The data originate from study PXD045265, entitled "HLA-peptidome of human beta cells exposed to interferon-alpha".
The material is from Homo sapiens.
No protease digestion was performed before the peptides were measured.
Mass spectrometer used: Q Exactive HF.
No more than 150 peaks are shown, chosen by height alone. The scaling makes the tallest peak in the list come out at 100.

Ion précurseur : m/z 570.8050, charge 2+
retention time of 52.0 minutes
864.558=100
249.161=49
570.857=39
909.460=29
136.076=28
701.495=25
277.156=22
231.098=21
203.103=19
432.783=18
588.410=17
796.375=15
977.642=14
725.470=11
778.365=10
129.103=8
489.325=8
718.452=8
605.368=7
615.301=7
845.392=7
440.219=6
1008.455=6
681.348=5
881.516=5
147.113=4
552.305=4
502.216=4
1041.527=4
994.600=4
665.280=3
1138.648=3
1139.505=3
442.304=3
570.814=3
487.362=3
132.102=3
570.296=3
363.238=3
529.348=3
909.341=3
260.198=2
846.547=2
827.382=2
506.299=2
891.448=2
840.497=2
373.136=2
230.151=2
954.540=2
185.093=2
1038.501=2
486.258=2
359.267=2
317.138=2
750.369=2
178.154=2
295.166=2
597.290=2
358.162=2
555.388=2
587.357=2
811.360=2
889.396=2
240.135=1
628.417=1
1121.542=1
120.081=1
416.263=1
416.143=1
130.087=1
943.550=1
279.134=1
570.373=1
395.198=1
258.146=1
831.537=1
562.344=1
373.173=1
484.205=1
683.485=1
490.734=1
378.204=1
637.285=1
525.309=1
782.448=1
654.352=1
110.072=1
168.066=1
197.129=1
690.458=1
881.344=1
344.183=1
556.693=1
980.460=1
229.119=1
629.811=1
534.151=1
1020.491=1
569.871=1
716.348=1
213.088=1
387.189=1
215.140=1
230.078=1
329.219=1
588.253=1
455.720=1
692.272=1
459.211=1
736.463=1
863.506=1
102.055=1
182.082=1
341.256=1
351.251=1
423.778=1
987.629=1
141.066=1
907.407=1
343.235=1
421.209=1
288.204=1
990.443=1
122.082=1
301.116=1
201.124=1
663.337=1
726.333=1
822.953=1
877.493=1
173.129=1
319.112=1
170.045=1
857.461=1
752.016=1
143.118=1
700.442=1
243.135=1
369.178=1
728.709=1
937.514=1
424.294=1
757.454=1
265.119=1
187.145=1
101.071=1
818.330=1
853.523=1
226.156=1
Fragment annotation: [(101.071, "imm. Q"), (102.055, "imm. E"), (132.102, "y1"), (288.204, "y2"), (301.116, "b3"), (363.238, "y6^2"), (416.143, "b4"), (416.263, "y3"), (529.348, "y4"), (628.417, "y5"), (725.470, "y6"), (840.497, "y7"), (937.514, "y8-NH3"), (954.540, "y8")]
Top candidate: GENDPVLQRI (very likely, 90%)
Mods: none; Error: +1.7 ppm; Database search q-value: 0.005; Residues whose order the peaks leave open: G1-E2
Likely also present: YLYITKVLK/2 at m/z 570.85, with y1 147.113, y2 260.198, b2 277.156, y3 359.267, b3 440.219, y4 487.362, y5 588.410, b5 654.352, y6 701.495, b6 782.448, y7 864.558, b7 881.516, y8 977.642, b8 994.600